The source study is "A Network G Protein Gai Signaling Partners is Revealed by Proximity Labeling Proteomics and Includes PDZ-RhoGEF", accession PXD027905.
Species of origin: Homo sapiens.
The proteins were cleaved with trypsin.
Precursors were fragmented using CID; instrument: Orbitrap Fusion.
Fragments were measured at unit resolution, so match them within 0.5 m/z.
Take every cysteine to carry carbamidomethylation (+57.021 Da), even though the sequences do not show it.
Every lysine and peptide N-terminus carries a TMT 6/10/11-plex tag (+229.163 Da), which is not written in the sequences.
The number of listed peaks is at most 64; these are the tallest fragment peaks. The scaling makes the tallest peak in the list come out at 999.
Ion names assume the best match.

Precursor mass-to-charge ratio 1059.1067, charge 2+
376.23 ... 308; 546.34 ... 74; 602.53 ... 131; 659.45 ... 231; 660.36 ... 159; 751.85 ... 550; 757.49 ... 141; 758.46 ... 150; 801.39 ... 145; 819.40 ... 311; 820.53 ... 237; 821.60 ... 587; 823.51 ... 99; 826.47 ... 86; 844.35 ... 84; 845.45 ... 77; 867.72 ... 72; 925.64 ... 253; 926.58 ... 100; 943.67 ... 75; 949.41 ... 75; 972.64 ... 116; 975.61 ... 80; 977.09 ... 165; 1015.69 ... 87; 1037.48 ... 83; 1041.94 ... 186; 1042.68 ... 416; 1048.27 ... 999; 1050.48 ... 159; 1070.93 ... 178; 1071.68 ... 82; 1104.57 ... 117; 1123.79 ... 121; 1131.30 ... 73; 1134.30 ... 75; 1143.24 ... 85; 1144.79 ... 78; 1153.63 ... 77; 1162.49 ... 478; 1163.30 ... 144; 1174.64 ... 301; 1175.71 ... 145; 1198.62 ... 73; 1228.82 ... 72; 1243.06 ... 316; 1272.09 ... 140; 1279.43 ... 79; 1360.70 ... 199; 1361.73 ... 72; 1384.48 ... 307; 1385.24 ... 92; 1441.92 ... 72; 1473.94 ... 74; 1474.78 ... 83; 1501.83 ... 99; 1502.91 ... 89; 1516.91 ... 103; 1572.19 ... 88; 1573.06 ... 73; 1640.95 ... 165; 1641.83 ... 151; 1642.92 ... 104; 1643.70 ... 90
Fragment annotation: y1 376.23; y3 602.53; b5 757.49; b6-H2O 826.47; b6 844.35; b7-H2O 925.64; b7-H2O isotope 926.58; b7 943.67; y8 1174.64; y8 isotope 1175.71; y10 1360.70; y10 isotope 1361.73; y11 1473.94; y11 isotope 1474.78
Call: DVTVLSVAEEQDLLK, high
Intensity explained: 19%
Backbone bonds with an ion: 6 of 14
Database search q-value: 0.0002
Source protein: Zinc finger protein 638 (ZNF638, Q14966)
Organism: Homo sapiens
Precursor neutral mass: 2116.199 Da
Order taken from the database: D1-V4, A8-D12